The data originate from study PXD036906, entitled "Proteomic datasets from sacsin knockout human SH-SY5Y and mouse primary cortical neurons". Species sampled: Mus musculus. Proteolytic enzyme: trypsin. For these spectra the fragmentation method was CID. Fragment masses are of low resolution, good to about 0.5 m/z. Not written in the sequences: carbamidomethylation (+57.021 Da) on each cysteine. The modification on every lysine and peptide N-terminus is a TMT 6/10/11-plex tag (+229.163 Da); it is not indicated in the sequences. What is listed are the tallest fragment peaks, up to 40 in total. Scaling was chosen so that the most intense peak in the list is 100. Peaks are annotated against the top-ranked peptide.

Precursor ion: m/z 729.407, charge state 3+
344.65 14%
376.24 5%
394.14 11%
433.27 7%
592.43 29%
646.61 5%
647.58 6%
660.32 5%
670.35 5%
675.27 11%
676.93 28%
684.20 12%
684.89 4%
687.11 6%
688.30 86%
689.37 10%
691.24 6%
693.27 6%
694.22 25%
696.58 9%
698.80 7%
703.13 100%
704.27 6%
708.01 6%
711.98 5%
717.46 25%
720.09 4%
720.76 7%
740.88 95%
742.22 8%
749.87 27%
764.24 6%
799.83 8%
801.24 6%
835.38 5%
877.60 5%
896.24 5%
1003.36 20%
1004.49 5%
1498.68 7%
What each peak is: 376.24 y1 | 433.27 y2 | 688.30 y5 | 344.65 y5++ | 801.24 y6 | 592.43 y10++ | 394.14 b6++ | 1003.36 b8 | 693.27 b12++ | 1498.68 b13 | 749.87 b13++ | 877.60 b16++ | 670.35 y5-H2O | 691.24 y12-H2O++ | 684.20 b12-H2O++ | 740.88 b13-H2O++ | 689.37 y5 iso1 | 1004.49 b8 iso1
Potential peptides:
1) NLATSADTPPSTIPGTGK (90%)
Modifications: only the fixed ones
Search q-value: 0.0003
Observed mass: 2185.199 Da
Residues whose order the peaks leave open: N1-A6, D7-T8, P9-T12, P14-T16